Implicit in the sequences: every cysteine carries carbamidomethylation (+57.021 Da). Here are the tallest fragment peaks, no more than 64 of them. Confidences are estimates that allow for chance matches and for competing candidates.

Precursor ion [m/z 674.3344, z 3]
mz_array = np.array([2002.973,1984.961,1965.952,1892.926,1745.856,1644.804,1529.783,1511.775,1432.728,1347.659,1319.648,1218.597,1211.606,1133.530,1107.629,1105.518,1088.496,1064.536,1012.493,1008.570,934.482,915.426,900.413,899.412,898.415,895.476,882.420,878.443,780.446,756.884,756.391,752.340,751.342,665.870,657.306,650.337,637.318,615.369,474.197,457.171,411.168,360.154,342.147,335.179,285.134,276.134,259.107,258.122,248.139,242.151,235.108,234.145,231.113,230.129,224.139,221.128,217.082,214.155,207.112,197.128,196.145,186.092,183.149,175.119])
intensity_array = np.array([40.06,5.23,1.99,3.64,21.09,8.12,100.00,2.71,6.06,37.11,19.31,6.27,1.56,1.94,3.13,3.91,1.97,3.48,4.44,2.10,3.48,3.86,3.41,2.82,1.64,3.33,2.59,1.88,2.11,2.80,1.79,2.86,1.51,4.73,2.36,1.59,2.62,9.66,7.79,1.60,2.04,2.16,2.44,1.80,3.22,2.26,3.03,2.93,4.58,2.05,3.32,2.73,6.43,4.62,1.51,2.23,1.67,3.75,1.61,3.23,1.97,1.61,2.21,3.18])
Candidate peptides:
1) QFTDPLTICSQDNGIRR, 99%
Modified residues: only the fixed ones
Molecular formula: C84H137N27O29S
Theoretical neutral mass: 2019.9796 Da
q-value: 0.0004
From protein: Enoyl-CoA hydratase domain-containing protein 3, mitochondrial (NEMVEDRAFT_v1g174800, A7SVJ4)
Protein positions: 32-48
Taxon: Nematostella vectensis
Ions assigned: 175.119 is y1 | 217.082 is TD internal | 248.139 is a2 | 258.122 is b2-H2O | 259.107 is b2-NH3 | 276.134 is b2 | 360.154 is b3-NH3 | 474.197 is b4-H2O | 615.369 is y5 | 756.391 is y13-H2O++ | 756.884 is y13-NH3++ | 915.426 is b16-NH3++ | 1088.496 is y9-NH3 | 1105.518 is y9 | 1218.597 is y10 | 1319.648 is y11 | 1432.728 is y12 | 1511.775 is y13-H2O | 1529.783 is y13 | 1644.804 is y14 | 1745.856 is y15 | 1892.926 is y16

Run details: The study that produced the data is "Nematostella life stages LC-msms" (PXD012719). The sample was prepared from Nematostella vectensis. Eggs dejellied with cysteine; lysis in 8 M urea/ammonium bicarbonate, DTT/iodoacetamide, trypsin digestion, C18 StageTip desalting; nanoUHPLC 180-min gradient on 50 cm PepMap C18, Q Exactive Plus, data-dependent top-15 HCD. Cleaved with trypsin. The peak lists were processed by MaxQuant, which moves fragments of known charge to their 1+ m/z.